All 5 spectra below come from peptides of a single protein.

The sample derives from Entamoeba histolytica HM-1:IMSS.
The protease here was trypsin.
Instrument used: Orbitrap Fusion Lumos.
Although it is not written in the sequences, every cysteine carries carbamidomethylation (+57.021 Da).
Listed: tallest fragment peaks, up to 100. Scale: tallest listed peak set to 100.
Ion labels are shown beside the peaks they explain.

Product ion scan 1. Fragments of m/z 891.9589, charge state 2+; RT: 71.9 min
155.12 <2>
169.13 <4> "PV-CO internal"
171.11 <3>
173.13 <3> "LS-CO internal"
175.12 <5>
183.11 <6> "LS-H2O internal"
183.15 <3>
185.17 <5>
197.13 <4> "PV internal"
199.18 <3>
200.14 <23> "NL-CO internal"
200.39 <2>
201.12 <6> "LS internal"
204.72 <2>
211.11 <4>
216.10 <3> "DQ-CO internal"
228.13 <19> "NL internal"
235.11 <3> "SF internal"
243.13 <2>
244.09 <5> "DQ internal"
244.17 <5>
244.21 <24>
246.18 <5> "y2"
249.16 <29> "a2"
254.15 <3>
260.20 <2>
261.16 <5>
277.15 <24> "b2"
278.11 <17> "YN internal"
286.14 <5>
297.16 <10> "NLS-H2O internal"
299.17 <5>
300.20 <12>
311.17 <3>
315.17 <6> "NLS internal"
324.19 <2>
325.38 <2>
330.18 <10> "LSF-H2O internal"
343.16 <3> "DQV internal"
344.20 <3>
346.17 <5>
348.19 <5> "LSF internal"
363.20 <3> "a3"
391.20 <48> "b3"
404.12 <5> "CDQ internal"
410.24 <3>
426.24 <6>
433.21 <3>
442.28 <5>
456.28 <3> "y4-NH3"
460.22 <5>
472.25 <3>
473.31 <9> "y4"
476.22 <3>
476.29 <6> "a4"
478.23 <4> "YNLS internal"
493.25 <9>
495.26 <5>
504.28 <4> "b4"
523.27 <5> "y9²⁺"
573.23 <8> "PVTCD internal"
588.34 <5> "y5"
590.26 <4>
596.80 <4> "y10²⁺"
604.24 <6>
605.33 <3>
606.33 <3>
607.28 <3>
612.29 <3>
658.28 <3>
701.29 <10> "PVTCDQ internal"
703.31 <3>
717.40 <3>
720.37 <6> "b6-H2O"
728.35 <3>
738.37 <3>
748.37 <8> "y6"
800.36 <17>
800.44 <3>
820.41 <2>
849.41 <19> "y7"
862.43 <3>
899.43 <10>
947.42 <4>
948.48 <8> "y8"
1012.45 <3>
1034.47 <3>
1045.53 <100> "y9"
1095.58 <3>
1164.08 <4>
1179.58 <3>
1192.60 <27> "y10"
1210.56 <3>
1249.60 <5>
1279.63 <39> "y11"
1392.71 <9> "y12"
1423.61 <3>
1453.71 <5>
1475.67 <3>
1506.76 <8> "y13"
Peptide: LYNLSFPVTCDQVVK 0.99

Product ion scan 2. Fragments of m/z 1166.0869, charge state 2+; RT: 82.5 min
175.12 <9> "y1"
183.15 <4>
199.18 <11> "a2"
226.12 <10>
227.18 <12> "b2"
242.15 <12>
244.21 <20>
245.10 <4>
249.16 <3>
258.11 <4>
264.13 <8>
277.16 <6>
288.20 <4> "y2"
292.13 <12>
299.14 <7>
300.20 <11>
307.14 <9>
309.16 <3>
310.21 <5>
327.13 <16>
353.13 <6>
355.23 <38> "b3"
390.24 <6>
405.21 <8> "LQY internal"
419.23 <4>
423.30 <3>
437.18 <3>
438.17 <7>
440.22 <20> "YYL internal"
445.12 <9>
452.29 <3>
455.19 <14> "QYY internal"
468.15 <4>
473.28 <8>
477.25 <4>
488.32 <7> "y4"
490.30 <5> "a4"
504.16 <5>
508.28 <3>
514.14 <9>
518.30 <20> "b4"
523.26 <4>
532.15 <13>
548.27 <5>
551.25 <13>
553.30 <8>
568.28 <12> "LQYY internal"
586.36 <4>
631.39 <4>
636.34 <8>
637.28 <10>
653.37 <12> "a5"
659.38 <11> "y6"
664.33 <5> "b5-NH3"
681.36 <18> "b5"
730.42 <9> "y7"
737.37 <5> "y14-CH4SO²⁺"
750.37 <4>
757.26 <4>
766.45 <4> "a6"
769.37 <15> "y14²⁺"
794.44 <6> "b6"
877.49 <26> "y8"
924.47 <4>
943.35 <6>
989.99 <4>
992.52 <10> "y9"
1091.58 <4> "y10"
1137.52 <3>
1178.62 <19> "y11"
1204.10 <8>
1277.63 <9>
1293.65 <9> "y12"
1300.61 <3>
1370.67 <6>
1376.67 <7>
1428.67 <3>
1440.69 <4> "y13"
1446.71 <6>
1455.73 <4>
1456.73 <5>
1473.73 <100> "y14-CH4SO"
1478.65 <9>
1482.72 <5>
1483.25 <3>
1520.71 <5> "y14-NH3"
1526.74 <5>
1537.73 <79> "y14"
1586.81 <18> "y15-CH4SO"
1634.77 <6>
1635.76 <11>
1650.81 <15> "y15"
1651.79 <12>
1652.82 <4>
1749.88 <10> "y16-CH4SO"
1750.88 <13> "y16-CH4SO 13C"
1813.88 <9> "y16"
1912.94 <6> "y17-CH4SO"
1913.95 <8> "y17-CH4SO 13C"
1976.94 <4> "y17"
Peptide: LLQYYLPM[+15.9949]DSVDFAGNSILR 0.99

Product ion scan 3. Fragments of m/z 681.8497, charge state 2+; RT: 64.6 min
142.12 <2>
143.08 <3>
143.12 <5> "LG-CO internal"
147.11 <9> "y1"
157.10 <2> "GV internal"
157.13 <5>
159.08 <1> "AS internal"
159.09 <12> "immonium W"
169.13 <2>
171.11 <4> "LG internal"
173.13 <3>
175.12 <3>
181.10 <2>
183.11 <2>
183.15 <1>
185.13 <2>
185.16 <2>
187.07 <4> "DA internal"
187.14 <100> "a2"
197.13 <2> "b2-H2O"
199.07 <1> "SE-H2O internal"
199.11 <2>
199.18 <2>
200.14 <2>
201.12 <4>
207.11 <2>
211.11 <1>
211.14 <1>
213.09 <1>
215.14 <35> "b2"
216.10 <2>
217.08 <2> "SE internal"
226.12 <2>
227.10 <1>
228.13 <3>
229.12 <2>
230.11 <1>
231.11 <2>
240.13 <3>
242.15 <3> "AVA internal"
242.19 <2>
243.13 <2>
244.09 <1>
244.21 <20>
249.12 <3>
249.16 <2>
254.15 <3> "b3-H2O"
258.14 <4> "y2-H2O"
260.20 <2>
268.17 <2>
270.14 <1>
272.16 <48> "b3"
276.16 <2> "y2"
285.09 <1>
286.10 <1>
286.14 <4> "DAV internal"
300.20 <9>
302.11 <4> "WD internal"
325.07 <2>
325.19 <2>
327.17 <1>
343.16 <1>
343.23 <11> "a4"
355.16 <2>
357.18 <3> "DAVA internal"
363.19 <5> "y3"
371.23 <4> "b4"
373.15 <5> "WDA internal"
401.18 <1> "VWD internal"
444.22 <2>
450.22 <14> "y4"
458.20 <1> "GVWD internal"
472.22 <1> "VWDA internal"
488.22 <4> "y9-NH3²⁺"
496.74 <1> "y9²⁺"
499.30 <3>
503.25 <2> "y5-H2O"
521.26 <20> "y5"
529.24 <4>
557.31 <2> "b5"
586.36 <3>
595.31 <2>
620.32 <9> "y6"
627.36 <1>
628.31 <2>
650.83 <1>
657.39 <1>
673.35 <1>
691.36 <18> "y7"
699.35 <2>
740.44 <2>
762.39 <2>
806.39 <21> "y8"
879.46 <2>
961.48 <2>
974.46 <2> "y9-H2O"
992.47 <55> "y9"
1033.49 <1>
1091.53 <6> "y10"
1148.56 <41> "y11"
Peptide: TLGVWDAVASSEK 0.99

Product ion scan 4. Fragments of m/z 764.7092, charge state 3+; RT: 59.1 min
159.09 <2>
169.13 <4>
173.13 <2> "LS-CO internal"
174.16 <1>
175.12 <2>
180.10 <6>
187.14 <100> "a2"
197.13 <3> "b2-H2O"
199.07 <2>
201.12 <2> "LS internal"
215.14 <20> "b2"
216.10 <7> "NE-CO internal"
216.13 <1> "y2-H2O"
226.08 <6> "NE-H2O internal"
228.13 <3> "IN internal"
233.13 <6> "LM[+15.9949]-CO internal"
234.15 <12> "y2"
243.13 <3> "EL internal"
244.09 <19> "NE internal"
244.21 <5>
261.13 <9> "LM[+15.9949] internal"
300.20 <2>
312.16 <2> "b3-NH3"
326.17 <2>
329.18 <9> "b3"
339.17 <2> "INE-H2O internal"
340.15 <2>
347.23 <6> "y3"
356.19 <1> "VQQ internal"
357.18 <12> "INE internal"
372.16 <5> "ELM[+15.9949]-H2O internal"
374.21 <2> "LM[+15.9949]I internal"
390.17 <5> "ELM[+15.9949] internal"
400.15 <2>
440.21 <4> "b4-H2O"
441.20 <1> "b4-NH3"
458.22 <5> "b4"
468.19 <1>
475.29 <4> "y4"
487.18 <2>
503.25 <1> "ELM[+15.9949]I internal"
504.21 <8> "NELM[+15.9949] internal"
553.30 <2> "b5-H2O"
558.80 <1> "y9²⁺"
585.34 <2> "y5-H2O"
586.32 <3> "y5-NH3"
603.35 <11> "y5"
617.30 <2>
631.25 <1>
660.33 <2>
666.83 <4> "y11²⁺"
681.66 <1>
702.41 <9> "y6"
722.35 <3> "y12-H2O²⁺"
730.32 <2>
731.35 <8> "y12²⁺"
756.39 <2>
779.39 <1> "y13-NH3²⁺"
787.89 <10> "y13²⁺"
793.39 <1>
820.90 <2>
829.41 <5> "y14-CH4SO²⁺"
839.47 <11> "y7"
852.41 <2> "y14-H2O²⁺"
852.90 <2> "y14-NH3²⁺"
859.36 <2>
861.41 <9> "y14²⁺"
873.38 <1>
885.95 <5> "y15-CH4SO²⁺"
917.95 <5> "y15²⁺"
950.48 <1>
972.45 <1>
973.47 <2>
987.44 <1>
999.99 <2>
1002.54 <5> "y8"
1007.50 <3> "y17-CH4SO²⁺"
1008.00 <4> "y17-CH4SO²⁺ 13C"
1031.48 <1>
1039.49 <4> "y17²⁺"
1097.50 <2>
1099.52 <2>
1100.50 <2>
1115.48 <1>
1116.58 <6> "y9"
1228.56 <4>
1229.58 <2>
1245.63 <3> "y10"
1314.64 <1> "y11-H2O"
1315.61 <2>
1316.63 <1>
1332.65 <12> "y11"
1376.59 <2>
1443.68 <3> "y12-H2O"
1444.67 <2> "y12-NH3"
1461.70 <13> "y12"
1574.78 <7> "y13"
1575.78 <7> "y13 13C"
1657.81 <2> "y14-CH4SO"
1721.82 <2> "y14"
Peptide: TINELM[+15.9949]IESENYHVQQLSK 0.99

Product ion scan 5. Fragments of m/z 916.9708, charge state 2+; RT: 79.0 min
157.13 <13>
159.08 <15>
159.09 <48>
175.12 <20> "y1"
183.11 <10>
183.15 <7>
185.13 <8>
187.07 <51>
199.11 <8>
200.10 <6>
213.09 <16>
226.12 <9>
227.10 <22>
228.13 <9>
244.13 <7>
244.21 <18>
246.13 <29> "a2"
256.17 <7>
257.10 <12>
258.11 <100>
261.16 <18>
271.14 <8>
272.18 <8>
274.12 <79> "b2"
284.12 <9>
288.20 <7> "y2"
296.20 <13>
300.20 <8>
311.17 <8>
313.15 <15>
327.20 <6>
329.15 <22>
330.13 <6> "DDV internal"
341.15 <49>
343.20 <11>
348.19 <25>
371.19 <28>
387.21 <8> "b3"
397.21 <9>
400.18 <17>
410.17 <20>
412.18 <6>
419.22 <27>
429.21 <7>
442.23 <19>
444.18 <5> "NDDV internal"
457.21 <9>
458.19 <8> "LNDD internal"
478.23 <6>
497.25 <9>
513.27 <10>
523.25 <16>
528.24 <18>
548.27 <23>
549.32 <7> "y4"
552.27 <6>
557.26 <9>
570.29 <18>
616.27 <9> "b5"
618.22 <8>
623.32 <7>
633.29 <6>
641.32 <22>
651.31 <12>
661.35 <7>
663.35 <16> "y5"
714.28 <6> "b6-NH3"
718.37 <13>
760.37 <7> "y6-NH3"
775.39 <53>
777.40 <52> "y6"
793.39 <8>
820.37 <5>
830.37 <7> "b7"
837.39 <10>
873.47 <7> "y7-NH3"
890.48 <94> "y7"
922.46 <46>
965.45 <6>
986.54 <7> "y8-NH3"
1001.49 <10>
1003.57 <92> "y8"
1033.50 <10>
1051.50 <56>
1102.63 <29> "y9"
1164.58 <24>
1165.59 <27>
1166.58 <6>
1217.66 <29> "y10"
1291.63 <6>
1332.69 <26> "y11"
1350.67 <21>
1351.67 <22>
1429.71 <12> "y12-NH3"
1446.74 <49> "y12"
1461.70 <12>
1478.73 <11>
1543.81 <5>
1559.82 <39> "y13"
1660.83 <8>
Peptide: LCLNDDVILNNNFLR 0.99
Probable second peptide in the scan: DAAISAGAPENCIQWIEFGGIEASNK, charge 3, m/z 916.77; its peaks: b2 187.07, b3 258.11, y2 261.16, y3 348.19, b4 371.19, y4 419.22, y5 548.27, y6 661.35, y7 718.37, y8 775.39, y9 922.46, y10 1051.50, y11 1164.58, y12 1350.67, y13 1478.73

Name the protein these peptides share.
Phosphoribulokinase /uridine kinase family protein (EHI_087540, C4LXT6).

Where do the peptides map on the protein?
LYNLSFPVTCDQVVK (10-24), TINELMIESENYHVQQLSK (247-265), LCLNDDVILNNNFLR (416-430), TLGVWDAVASSEK (449-461), LLQYYLPMDSVDFAGNSILR (513-532).

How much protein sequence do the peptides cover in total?
Of the 543 residues in the protein, the peptides cover 82, or 15%.